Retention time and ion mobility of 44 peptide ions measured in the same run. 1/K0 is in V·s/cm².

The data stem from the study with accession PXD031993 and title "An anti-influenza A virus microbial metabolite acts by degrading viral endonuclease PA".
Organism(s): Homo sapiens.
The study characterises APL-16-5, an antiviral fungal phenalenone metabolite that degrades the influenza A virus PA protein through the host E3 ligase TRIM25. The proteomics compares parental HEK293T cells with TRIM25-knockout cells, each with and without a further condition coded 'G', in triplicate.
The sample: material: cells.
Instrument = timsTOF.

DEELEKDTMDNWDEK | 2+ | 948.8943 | 34.4 min | 1.134
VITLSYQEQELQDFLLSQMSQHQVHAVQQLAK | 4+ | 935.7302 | 82.3 min | 1.126
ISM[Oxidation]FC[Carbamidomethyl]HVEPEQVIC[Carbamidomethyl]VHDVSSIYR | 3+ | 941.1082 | 53.8 min | 1.095
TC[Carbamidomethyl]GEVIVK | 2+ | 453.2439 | 13.8 min | 0.856
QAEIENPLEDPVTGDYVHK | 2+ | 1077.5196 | 48.3 min | 1.197
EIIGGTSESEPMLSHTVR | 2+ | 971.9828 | 36.2 min | 1.172
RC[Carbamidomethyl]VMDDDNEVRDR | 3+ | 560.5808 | 8.4 min | 0.847
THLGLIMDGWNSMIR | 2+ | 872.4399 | 70.1 min | 1.109
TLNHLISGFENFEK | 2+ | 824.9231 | 55.9 min | 1.080
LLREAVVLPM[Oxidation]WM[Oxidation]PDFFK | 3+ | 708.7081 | 88.0 min | 0.986
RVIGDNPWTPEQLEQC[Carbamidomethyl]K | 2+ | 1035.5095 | 42.9 min | 1.177
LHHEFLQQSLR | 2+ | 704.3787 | 19.8 min | 1.005
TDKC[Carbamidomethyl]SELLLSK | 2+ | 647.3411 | 22.3 min | 0.965
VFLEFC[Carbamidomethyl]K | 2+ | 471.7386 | 46.5 min | 0.829
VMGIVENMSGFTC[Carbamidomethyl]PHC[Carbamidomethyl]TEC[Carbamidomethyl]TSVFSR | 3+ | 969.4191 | 61.6 min | 1.039
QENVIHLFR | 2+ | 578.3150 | 39.1 min | 0.912
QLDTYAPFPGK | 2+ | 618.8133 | 40.3 min | 0.935
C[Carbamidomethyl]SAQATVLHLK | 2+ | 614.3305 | 22.9 min | 0.979
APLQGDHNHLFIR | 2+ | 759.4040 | 25.8 min | 1.069
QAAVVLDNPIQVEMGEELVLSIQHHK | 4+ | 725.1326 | 79.8 min | 0.918
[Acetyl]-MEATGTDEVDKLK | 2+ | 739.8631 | 36.7 min | 1.088
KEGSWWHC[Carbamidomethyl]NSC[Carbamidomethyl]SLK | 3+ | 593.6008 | 21.5 min | 0.847
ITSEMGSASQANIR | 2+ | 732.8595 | 19.4 min | 0.992
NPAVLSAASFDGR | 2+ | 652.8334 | 41.0 min | 1.010
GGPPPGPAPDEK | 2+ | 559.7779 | 8.0 min | 0.867
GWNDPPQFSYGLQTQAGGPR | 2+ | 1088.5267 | 55.4 min | 1.219
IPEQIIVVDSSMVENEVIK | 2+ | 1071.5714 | 76.7 min | 1.273
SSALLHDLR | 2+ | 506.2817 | 23.9 min | 0.883
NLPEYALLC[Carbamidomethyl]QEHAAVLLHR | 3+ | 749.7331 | 58.3 min | 1.010
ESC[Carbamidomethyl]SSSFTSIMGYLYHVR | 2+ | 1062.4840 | 76.8 min | 1.226
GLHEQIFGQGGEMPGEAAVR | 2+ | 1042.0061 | 43.3 min | 1.190
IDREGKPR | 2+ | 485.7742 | 1.8 min | 0.832
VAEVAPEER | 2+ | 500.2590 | 10.7 min | 0.839
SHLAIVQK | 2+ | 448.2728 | 11.1 min | 0.817
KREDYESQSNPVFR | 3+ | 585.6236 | 15.9 min | 0.828
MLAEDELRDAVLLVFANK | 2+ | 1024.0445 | 87.9 min | 1.262
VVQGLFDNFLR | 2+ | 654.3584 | 72.9 min | 0.969
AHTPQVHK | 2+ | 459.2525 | 4.2 min | 0.800
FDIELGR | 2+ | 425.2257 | 43.0 min | 0.797
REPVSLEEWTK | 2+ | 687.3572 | 35.3 min | 0.980
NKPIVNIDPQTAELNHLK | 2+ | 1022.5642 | 39.7 min | 1.214
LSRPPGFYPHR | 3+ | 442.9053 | 18.7 min | 0.757
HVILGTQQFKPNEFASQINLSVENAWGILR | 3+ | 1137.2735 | 81.8 min | 1.139
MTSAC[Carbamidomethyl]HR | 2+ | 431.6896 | 0.1 min | 0.778